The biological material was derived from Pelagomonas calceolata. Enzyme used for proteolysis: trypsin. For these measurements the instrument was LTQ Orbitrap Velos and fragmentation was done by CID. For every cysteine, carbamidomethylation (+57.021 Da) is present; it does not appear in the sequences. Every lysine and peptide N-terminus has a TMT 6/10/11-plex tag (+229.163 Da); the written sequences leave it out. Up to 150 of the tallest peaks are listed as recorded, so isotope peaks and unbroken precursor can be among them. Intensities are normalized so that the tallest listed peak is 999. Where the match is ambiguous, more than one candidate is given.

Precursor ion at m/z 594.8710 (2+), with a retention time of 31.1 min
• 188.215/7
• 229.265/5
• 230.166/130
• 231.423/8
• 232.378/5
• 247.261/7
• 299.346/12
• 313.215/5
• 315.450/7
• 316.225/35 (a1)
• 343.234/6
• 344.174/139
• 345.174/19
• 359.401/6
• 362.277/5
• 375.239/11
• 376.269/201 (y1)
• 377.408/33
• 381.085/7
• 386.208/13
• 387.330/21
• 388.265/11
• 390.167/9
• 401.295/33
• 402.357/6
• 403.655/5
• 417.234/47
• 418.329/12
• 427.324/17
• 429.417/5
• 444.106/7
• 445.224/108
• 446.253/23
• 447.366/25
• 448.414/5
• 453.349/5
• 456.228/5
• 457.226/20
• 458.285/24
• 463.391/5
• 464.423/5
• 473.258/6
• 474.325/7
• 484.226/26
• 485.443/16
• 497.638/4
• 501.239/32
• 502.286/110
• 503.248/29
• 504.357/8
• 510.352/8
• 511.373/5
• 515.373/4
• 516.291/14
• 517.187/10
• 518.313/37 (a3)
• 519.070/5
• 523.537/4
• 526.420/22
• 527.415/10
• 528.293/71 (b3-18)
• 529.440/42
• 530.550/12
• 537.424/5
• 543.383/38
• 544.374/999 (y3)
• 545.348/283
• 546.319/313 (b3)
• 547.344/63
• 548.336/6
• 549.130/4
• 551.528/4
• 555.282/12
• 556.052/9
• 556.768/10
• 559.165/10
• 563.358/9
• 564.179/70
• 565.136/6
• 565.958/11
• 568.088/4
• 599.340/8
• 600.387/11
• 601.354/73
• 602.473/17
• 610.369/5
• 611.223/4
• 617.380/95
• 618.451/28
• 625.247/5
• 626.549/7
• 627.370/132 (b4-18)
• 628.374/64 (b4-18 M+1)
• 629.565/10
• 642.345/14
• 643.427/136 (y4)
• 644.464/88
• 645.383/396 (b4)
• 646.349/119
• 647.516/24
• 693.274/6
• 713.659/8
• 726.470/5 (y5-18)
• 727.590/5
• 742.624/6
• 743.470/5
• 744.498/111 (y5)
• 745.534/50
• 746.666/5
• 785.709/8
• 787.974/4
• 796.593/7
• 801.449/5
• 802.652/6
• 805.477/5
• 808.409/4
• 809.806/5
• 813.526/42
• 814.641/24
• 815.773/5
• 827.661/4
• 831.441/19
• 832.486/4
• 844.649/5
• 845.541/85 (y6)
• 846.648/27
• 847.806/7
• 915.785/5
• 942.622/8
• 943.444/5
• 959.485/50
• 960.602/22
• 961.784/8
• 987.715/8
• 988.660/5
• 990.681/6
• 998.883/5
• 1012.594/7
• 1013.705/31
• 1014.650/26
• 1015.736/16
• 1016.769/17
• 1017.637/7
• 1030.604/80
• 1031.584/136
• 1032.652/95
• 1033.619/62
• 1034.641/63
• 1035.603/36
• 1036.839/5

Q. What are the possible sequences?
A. NTTVPAK (prob. 99%)